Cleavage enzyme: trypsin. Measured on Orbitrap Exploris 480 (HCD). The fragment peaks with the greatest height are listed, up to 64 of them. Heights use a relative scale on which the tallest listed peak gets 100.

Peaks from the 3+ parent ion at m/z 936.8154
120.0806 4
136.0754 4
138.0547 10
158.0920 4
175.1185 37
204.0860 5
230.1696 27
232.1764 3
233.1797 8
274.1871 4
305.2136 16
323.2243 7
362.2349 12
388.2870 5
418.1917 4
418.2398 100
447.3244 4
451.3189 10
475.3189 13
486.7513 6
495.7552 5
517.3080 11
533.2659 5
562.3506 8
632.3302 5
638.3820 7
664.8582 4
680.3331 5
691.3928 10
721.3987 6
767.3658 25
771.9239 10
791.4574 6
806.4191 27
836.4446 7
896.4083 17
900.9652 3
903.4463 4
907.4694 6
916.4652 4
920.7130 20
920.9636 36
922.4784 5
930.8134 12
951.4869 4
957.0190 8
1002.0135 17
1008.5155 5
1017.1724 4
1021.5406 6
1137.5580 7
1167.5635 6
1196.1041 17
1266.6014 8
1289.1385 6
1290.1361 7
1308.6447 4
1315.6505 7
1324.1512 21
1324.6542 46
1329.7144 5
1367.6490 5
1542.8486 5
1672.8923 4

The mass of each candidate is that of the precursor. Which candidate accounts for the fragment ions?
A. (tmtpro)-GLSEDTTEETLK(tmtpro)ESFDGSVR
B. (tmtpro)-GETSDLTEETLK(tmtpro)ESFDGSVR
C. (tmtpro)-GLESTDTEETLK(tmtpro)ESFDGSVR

The answer is A. b and y ions with a match: 29 for A, 23 for B and 26 for C.

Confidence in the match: 0.99
Peak annotations:
175.1185,y(1)
274.1871,y(2)
418.2398,y(4)
533.2659,y(5)
680.3331,y(6)
767.3658,y(7)
896.4083,y(8)
664.8582,y(9)(2+)
721.3987,y(10)(2+)
1542.8486,y(11)
771.9239,y(11)(2+)
836.4446,y(12)(2+)
900.9652,y(13)(2+)
951.4869,y(14)(2+)
1002.0135,y(15)(2+)
1167.5635,y(18)(2+)
362.2349,b(1)
475.3189,b(2)
562.3506,b(3)
691.3928,b(4)
806.4191,b(5)
907.4694,b(6)
1008.5155,b(7)
1137.5580,b(8)
1266.6014,b(9)
1367.6490,b(10)
957.0190,b(12)(2+)
1021.5406,b(13)(2+)
1196.1041,b(16)(2+)
158.0920,y(1)-NH3
447.3244,a(2)
930.8134,prec-H2O(3+)
120.0806,immonium F
305.2136,whole tag